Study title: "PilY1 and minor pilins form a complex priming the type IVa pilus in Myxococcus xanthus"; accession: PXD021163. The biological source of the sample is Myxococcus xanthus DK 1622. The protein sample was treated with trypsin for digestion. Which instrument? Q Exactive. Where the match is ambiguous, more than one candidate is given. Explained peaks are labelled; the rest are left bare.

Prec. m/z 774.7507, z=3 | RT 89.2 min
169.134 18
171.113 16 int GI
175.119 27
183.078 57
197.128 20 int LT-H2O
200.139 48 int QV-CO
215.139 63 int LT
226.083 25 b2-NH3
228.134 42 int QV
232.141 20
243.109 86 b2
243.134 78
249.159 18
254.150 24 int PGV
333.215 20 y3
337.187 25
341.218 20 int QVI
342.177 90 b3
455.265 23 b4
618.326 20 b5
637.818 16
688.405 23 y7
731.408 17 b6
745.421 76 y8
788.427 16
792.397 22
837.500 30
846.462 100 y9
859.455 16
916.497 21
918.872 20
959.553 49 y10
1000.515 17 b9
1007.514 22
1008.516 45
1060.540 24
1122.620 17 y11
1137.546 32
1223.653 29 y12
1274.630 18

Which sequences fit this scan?
1. NQVIYLDPGVTYLTGGGIQSVK | 0.99

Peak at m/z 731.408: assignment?
You are looking at b6 at m/z 731.408, which corresponds to the first 6 residues (NQVIYL), charge 1+.

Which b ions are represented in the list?
b2, b3, b4, b5, b6 and b9.

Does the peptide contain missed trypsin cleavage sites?
No.

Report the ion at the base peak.
m/z 846.462: y9, the last 9 residues (TGGGIQSVK), charge 1+.